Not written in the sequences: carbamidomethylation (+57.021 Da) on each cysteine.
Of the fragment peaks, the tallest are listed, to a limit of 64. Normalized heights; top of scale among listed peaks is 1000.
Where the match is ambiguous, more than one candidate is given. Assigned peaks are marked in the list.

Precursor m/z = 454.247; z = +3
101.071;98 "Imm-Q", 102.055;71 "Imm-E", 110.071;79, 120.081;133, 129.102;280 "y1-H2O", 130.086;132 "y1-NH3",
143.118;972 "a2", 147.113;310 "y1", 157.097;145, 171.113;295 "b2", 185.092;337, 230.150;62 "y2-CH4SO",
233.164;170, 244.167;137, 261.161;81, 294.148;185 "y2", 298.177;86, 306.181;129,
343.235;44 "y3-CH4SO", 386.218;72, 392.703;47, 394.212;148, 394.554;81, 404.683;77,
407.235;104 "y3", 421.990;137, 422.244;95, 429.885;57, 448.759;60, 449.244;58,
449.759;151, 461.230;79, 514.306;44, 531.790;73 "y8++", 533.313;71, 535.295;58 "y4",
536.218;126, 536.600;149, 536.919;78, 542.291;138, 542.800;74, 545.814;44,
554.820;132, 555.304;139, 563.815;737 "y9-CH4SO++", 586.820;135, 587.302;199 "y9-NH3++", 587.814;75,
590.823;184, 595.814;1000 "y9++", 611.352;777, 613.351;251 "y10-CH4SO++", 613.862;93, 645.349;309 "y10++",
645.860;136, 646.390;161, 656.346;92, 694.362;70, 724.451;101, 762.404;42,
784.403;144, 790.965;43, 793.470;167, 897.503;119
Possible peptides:
#1 AVQRLEEQLM[+15.9949]K	99%
Modified residues: oxidation on M10; Molecular formula: C57H101N17O19S; Intensity explained: 48%; Backbone bonds with an ion: 7 of 10; From protein: DNA topoisomerase 1 (TOP1, P11387); Residues: 690-700; Species: Homo sapiens; Order taken from the database: R4-E7

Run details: The sample was taken from Homo sapiens. Digestion protease: trypsin. The spectra were recorded with HCD fragmentation.